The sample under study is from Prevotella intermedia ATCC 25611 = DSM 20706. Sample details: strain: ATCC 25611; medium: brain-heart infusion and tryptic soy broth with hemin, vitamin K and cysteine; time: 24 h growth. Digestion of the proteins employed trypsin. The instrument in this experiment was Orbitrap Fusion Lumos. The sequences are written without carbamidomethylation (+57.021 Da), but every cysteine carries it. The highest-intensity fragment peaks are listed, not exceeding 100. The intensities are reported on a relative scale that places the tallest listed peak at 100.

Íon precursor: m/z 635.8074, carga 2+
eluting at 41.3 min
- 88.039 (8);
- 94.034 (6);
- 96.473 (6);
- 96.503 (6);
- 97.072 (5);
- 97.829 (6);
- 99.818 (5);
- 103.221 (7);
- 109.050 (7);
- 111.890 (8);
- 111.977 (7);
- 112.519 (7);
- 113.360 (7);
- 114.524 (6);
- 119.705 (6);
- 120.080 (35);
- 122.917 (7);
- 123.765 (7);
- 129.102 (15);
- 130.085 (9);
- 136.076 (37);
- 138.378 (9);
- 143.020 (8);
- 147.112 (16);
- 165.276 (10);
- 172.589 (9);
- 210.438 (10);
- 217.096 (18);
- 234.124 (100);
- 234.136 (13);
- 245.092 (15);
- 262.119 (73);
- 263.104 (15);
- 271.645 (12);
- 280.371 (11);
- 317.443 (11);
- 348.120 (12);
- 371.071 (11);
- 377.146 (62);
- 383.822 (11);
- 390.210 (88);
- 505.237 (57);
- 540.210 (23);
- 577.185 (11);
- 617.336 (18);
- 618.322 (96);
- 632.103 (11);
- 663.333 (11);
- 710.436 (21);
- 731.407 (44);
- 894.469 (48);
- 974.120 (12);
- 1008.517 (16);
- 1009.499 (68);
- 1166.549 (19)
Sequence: NFDYILN(+0.98)ASGR (very high, 99%)
PTMs: deamidation on N7
Formula: C56H83N15O19
Calculated mass: 1269.5990 Da
Error: +1.0 ppm
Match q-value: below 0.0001
Stretches of unproven order: N1-F2, A8-R11
Peak annotations: 390.21 [y4], 505.24 [y5], 618.32 [y6], 731.41 [y7], 894.47 [y8], 1009.50 [y9], 262.12 [b2], 377.15 [b3], 540.21 [b4], 245.09 [b2-NH3], 234.12 [a2], 263.10 [int. FD], 88.04 [D immonium], 120.08 [F immonium], 136.08 [Y immonium]